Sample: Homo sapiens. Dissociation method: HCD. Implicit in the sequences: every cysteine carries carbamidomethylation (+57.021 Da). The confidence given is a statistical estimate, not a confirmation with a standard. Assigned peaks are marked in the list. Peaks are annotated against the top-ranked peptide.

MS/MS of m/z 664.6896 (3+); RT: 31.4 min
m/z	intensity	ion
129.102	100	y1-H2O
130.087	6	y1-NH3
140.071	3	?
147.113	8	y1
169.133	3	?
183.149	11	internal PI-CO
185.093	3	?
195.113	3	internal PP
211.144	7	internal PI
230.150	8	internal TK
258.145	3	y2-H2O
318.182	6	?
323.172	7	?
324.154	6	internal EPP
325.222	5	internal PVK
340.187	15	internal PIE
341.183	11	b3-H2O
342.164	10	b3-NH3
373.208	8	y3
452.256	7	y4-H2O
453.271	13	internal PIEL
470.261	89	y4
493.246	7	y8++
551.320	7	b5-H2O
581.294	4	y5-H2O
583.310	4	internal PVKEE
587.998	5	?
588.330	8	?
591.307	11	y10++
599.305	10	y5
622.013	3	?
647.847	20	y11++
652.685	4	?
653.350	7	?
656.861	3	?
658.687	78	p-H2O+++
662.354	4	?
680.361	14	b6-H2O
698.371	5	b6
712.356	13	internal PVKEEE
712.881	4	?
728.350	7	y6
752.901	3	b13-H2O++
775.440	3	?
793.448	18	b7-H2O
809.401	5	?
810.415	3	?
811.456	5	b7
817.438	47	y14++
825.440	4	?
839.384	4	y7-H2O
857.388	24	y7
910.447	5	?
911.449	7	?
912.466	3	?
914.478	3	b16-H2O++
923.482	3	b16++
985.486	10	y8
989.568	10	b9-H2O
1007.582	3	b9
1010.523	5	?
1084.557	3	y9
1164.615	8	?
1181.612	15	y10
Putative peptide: ETKPIELPVKEEEPPEK
Estimated probability: 99%
Precursor error: +0.3 ppm
Matched intensity: 86%
From protein: SAP domain-containing ribonucleoprotein (SARNP, P82979)
Location: 64-80
Residues the ladder does not order: E1-K3, P4-E6, P15-E16